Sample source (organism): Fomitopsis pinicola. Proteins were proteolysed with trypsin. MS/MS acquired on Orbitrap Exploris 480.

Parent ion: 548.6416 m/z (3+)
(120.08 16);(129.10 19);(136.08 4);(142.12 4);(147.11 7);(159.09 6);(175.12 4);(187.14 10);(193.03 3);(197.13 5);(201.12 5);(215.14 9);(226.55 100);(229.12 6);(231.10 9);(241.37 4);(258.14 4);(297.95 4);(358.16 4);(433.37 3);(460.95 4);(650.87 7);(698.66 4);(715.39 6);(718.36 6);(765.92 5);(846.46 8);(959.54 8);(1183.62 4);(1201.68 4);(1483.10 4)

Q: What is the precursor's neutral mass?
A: With 1.00728 as the proton mass, (m/z − 1.00728) × 3 = 1642.903 Da.

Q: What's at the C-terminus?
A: Lysine, i.e. K.

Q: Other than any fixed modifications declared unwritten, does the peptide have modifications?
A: No reportable modification.

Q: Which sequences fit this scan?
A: LTEVEIIKAELEEK, 0.99

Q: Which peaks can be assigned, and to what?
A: 147.11 is y1, 718.36 is y6, 846.46 is y7, 959.54 is y8, 650.87 is y11²⁺, 715.39 is y12²⁺, 765.92 is y13²⁺, 215.14 is b2, 129.10 is y1-H2O, 258.14 is y2-H2O, 197.13 is b2-H2O, 187.14 is a2, 358.16 is int. EVE

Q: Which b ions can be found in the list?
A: b2.